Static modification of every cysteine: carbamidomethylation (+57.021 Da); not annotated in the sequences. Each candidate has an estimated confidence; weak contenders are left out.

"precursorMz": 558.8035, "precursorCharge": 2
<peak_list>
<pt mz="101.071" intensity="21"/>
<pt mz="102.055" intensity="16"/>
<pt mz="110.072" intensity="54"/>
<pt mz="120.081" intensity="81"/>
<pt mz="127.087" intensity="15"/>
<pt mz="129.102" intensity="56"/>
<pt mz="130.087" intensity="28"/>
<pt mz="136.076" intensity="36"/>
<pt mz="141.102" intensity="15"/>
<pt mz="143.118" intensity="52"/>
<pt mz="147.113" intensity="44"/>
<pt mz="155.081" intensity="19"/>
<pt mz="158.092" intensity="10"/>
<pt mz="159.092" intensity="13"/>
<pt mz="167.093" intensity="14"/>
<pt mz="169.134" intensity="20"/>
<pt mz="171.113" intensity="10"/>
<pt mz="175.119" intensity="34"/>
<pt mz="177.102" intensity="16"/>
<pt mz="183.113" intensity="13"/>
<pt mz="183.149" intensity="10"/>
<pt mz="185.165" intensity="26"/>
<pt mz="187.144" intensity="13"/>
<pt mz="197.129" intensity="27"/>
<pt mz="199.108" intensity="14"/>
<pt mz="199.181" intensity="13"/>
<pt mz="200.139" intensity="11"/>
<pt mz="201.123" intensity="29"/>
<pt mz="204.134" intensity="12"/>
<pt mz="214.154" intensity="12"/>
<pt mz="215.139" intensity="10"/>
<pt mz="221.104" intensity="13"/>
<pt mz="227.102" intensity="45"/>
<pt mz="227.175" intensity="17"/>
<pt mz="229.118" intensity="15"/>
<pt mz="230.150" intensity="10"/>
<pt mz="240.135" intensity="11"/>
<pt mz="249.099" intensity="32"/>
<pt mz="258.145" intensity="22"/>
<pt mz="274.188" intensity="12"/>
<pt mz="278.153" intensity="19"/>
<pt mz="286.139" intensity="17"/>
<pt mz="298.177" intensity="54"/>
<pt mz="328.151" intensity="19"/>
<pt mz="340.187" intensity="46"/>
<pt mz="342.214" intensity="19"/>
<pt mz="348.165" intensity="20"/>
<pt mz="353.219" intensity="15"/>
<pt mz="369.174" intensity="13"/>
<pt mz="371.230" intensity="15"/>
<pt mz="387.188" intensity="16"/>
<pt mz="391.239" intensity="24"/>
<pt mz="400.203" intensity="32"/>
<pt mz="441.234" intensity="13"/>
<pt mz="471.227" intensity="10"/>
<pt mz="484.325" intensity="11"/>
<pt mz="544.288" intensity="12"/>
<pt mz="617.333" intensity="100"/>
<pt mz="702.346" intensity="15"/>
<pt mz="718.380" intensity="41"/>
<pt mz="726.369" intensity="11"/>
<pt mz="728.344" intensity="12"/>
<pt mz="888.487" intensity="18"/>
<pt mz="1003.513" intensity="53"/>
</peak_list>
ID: IDGITPEIMK
ID confidence: 0.99
Modified residues: none | Monoisotopic mass: 1115.5896 Da | Error: +2.5 ppm | Share of listed intensity explained: 39% | Backbone bonds with an ion: 8 of 9 | Order not shown by the fragments: P6-E7
Peak identities: 102.055 = imm. E | 129.102 = y1-H2O | 130.087 = y1-NH3 | 147.113 = y1 | 201.123 = a2 | 229.118 = b2 | 258.145 = a3 | 278.153 = y2 | 286.139 = b3 | 328.151 = int. TPE | 340.187 = int. PEI | 387.188 = int. DGIT | 391.239 = y3 | 441.234 = int. ITPE | 471.227 = int. PEIM | 617.333 = y5 | 718.380 = y6 | 726.369 = b7 | 888.487 = y8 | 1003.513 = y9

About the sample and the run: The sample comes from Methylomonas sp. enzyme=trypsin. Spectra were acquired by HCD fragmentation; the instrument was Q Exactive Plus.